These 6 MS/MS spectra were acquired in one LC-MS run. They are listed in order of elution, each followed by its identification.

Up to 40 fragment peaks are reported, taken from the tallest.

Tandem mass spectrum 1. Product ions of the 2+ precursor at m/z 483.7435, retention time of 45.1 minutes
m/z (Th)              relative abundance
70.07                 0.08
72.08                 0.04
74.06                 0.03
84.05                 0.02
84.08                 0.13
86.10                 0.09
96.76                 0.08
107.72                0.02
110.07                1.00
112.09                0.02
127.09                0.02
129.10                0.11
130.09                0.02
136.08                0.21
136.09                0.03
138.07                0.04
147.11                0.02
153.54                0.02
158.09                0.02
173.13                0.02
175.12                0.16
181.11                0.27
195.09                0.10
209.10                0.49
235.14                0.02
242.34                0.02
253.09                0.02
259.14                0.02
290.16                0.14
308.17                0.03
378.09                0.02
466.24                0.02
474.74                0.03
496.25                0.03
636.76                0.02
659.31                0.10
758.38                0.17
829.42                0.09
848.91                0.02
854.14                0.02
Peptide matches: {"HAVYGYTR": "high, 99%"}
Elemental formula: C44H63N13O12; Intensity explained: 75%; Protein: 15-hydroxyprostaglandin dehydrogenase [NAD(+)] (TRIADDRAFT_37607, B3RVY5)
What each peak is: immonium H at 110.07, b2 at 209.10, a2 at 181.11, immonium Y at 136.08, y6 at 758.38, y1 at 175.12, b3-H2O at 290.16, y5 at 659.31, y7 at 829.42, immonium V at 72.08, y4 at 496.25, b3 at 308.17, parent-H2O(2+) at 474.74, immonium T at 74.06, y1-NH3 at 158.09, immonium R-NH3 at 112.09, y2-NH3 at 259.14

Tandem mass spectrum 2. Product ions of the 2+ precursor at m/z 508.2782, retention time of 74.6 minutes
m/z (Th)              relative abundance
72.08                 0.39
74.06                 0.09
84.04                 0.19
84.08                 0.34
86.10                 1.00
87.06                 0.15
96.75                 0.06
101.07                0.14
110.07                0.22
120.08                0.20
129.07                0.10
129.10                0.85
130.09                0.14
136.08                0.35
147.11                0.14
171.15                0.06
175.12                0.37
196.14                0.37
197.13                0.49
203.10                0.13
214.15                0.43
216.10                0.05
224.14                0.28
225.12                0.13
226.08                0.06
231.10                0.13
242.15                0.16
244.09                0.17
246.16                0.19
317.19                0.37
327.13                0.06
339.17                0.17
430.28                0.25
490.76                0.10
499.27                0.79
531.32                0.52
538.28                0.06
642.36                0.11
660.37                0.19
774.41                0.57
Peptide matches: {"QLNETLAAR": "high, 99%"}
Elemental formula: C42H74N14O15; Intensity explained: 63%; Protein: Tropomyosin (TRIADDRAFT_60383, B3S827)
What each peak is: immonium L/I at 86.10, parent-H2O(2+) at 499.27, y7 at 774.41, y5 at 531.32, a2 at 214.15, y3 at 317.19, y1 at 175.12, b2-H2O at 224.14, y4 at 430.28, y6 at 660.37, immonium E-H2O at 84.04, y2 at 246.16, b3-NH3 at 339.17, NE internal at 244.09, b2 at 242.15, immonium N at 87.06, a1 at 101.07, ET-CO internal at 203.10, b2-NH3 at 225.12, ET internal at 231.10, y6-H2O at 642.36, immonium T at 74.06, NE-H2O internal at 226.08, NE-CO internal at 216.10

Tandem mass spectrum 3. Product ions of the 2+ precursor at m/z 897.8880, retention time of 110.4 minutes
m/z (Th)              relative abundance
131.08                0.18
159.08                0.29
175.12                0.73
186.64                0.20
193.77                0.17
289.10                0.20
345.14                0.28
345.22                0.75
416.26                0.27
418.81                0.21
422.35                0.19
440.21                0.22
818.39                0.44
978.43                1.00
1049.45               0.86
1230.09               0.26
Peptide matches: {"SAIDAC[Carbamidomethyl]QAC[Carbamidomethyl]GC[Carbamidomethyl]NAAGIR": "fairly high, 90%"}
Elemental formula: C68H115N25O26S3; Intensity explained: 79%; Protein: Uncharacterized protein (TRIADDRAFT_27868, B3S235)
What each peak is: y9 at 978.43, y10 at 1049.45, y3 at 345.22, y1 at 175.12, y8 at 818.39, b2 at 159.08, y4 at 416.26, b5-H2O at 440.21, C[Carbamidomethyl]Q internal at 289.10, a2 at 131.08

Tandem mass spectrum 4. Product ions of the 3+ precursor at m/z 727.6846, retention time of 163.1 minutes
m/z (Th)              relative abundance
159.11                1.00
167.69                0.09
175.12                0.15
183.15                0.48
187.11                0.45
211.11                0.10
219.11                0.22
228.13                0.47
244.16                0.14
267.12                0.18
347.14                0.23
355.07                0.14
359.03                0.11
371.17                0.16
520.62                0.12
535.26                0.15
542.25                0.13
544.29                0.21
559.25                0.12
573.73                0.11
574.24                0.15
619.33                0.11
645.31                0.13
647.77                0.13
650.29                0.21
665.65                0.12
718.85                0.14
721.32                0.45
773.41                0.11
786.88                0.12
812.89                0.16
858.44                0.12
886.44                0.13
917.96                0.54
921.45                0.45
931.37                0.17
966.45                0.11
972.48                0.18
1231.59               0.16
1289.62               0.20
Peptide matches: {"SVC[Carbamidomethyl]PISTFSTDQSVQHM[Oxidation]IK": "fairly high, 90%"}
Elemental formula: C92H149N25O32S2; Intensity explained: 40%; Protein: AB hydrolase-1 domain-containing protein (TRIADDRAFT_64295, B3S950)
What each peak is: a2 at 159.11, y16(2+) at 917.96, b2 at 187.11, b3 at 347.14, y4 at 544.29, y11 at 1289.62, C[Carbamidomethyl]PI internal at 371.17, y14(2+) at 812.89, y12(2+) at 718.85, y11(2+) at 645.31, y7 at 858.44, y17(3+) at 665.65

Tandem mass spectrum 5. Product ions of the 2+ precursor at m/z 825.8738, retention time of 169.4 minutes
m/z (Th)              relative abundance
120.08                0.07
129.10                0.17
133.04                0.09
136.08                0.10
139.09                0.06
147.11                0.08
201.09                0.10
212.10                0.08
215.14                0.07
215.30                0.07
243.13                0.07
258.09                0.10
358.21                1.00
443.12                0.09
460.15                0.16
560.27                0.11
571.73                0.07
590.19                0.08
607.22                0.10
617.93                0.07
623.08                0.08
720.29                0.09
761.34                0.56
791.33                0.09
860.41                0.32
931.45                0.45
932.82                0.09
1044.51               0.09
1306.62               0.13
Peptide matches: {"C[Carbamidomethyl]PSDFLAVGSGSDPNK": "high, 99%"}
Elemental formula: C69H107N19O26S; Intensity explained: 78%; Protein: Cubilin (TRIADDRAFT_53561, B3RPJ1)
What each peak is: y3 at 358.21, y8 at 761.34, y10 at 931.45, y9 at 860.41, y1-H2O at 129.10, b4 at 460.15, y13 at 1306.62, y5 at 560.27, b5 at 607.22, b2 at 258.09, b6 at 720.29, b7 at 791.33, a1 at 133.04, PN internal at 212.10, y1 at 147.11, immonium F at 120.08

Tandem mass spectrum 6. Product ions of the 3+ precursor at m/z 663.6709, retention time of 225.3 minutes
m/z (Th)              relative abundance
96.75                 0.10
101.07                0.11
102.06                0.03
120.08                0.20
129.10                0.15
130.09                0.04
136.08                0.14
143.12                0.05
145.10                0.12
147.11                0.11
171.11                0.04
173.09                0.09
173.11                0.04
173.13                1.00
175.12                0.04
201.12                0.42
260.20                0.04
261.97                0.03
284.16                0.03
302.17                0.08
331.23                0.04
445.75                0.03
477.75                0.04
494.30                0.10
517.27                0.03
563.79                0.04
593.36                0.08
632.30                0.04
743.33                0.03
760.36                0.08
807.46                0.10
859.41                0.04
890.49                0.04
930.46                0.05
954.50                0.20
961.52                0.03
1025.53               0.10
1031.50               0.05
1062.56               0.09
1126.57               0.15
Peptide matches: {"DKEPIFEVTGLQDNVER": "fairly high, 90%"}
Elemental formula: C86H137N23O31; Intensity explained: 16%; Protein: K Homology domain-containing protein (TRIADDRAFT_22806, B3RR43)
What each peak is: immonium F at 120.08, immonium Q at 101.07, y6 at 760.36, y9 at 1031.50, y8 at 930.46, y5 at 632.30, b7 at 859.41, y1 at 175.12, y4 at 517.27, y6-NH3 at 743.33, immonium E at 102.06
Probably co-isolated: TVTAM[Oxidation]DVVYALK, charge 2, m/z 663.85; its peaks: y1 at 147.11, b2 at 201.12, y2 at 260.20, b3 at 302.17, y3 at 331.23, y4 at 494.30, y5 at 593.36, y7 at 807.46, y8 at 954.50, y9 at 1025.53, y10 at 1126.57

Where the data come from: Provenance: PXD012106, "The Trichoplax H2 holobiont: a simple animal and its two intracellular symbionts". The sample was sourced from Trichoplax sp. H2. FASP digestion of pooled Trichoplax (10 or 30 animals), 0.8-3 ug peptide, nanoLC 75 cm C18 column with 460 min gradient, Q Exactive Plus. Conditions of this sample: material: whole animals. Enzymatic digestion was performed using trypsin. Precursors were fragmented using HCD.